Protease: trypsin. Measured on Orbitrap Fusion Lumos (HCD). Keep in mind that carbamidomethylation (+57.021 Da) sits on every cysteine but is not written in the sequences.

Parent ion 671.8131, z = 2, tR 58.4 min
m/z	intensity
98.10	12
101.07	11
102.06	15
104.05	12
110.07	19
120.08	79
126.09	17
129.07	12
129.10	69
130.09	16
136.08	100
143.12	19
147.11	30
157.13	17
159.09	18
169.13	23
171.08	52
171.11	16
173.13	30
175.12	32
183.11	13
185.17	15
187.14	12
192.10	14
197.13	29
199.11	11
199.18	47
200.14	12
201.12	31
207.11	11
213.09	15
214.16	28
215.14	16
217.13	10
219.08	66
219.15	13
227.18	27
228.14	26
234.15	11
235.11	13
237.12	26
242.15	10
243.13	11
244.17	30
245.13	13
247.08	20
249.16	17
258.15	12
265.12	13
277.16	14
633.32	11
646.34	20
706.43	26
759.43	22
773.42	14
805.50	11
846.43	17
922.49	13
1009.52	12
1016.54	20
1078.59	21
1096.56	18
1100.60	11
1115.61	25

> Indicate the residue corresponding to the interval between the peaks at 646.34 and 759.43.
A difference of 113.09 is observed; it matches leucine or isoleucine (L/I), residue mass 113.08.

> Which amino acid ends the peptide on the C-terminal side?
K, lysine.

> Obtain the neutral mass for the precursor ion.
1341.612 Da, which is the difference m/z − 1.00728 multiplied by 2.

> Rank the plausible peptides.
DM[+15.9949]ASYIEQIEK
Probability correct: 99%

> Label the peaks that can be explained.
imm Y = 136.08, y1-18 = 129.10, y1 = 147.11, y6 = 759.43, y5 = 646.34, y1-17 = 130.09, imm E = 102.06, y7 = 922.49, imm M = 104.05, y8 = 1009.52, y2-18 = 258.15, imm Q = 101.07
Likely also present: IIVGINVSELER (2+, m/z 671.39): y1 = 175.12, b2 = 227.18, y5 = 633.32, y7 = 846.43, y9 = 1016.54, y10 = 1115.61